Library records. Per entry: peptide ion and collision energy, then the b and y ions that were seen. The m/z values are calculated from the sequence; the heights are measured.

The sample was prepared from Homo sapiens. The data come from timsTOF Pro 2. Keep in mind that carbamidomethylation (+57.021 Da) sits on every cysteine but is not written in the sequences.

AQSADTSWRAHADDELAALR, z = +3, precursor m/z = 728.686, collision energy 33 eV
* 287.135|333 = b3
* 430.277|108 = y4
* 473.199|51 = b5
* 537.752|261 = b10++
* 543.361|138 = y5
* 555.781|307 = y10++
* 574.247|56 = b6
* 591.299|51 = y11++
* 606.281|502 = b11++
* 641.800|261 = b12++
* 669.350|205 = y12++
* 672.404|51 = y6
* 699.313|61 = b13++
* 756.827|328 = b14++
* 762.389|277 = y13++
* 787.431|108 = y7
* 805.905|271 = y14++
* 821.348|190 = b15++
* 856.429|51 = y15++
* 877.890|51 = b16++
* 902.458|123 = y8
* 913.943|610 = y16++
* 949.461|205 = y17++
* 973.495|302 = y9
* 992.977|999 = y18++
* 1074.496|220 = b10
* 1211.555|56 = b11

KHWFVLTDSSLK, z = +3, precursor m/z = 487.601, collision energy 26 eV
* 266.161|999 = b2
* 434.261|634 = y4
* 505.282|864 = y9++
* 549.288|192 = y5
* 599.309|884 = b4
* 650.336|461 = y6
* 698.377|826 = b5
* 763.420|230 = y7

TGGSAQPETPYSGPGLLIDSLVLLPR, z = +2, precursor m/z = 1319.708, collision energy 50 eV
* 272.172|808 = y2
* 374.167|632 = b5
* 385.256|691 = y3
* 502.226|999 = b6
* 597.408|984 = y5
* 797.524|323 = y7
* 1138.719|147 = y10
* 1500.697|323 = b16

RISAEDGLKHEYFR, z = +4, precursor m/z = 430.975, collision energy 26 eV
* 270.192|478 = b2
* 322.187|255 = y2
* 357.224|244 = b3
* 376.180|999 = y5++
* 428.262|287 = b4
* 440.227|244 = y6++
* 485.251|510 = y3
* 485.769|117 = b9++
* 525.280|414 = y8++
* 557.304|425 = b5
* 582.793|319 = y9++
* 614.293|489 = y4
* 672.331|128 = b6
* 751.352|319 = y5
* 879.447|287 = y6

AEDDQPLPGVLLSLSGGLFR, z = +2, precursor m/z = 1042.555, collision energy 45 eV
* 316.114|341 = b3
* 431.141|149 = b4
* 435.271|316 = y3
* 492.293|354 = y4
* 549.314|267 = y5
* 559.199|552 = b5
* 636.346|68 = y6
* 656.252|298 = b6
* 749.430|74 = y7
* 769.336|999 = b7
* 836.462|192 = y8
* 866.389|74 = b8
* 923.411|62 = b9
* 949.547|68 = y9
* 1022.479|124 = b10
* 1062.631|155 = y10
* 1135.563|81 = b11
* 1161.699|130 = y11
* 1218.720|68 = y12
* 1248.647|81 = b12
* 1315.773|366 = y13
* 1448.763|136 = b14
* 1525.910|62 = y15

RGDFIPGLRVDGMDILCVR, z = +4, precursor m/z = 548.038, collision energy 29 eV
* 329.157|553 = b3
* 434.218|999 = y3
* 476.225|418 = b4
* 506.788|198 = b9++
* 547.302|794 = y4
* 589.309|319 = b5
* 613.836|376 = b11++
* 642.346|503 = b12++
* 660.386|468 = y5
* 707.867|163 = b13++
* 752.392|85 = y13++
* 765.380|772 = b14++
* 775.413|170 = y6
* 800.919|99 = y14++
* 821.922|71 = b15++
* 963.475|205 = y8

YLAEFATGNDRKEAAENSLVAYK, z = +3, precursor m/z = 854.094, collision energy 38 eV
* 277.155|445 = b2
* 310.176|218 = y2
* 348.192|527 = b3
* 381.213|527 = y3
* 477.234|263 = b4
* 480.282|245 = y4
* 593.366|463 = y5
* 624.303|263 = b5
* 680.398|109 = y6
* 695.340|191 = b6
* 739.902|254 = y13++
* 748.362|445 = b13++
* 794.441|418 = y7
* 796.388|91 = b7
* 853.409|200 = b8
* 854.437|799 = y15++
* 882.947|345 = y16++
* 883.921|218 = b16++
* 923.483|254 = y8
* 933.471|999 = y17++
* 968.990|454 = y18++
* 994.520|427 = y9
* 1042.524|527 = y19++
* 1082.479|427 = b10
* 1090.535|200 = b20++
* 1107.045|527 = y20++
* 1126.053|100 = b21++
* 1142.564|936 = y21++
* 1194.600|472 = y11
* 1199.106|218 = y22++
* 1478.796|100 = y13